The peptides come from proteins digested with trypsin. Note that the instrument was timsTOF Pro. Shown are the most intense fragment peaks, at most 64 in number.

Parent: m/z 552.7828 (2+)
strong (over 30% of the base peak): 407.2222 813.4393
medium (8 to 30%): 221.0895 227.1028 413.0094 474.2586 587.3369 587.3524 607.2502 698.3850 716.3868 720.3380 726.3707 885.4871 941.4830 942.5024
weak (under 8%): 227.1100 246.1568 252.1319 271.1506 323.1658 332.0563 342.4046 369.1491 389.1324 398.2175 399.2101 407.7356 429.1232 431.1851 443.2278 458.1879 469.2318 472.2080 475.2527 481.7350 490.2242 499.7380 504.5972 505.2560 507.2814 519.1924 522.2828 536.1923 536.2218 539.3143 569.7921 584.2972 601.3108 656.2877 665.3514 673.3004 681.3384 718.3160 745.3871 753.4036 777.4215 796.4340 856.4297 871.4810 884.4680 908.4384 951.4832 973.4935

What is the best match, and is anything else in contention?
YGAPELEVAR 0.99

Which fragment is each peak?
813.4393 = y7, 407.2222 = y7++, 716.3868 = y6, 941.4830 = y9, 221.0895 = b2, 474.2586 = y4, 587.3524 = y5, 698.3850 = y6-H2O, 398.2175 = y7-H2O++, 246.1568 = y2, 884.4680 = y8

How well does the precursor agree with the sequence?
A theoretical m/z of 552.7878 puts the error at -9.1 ppm.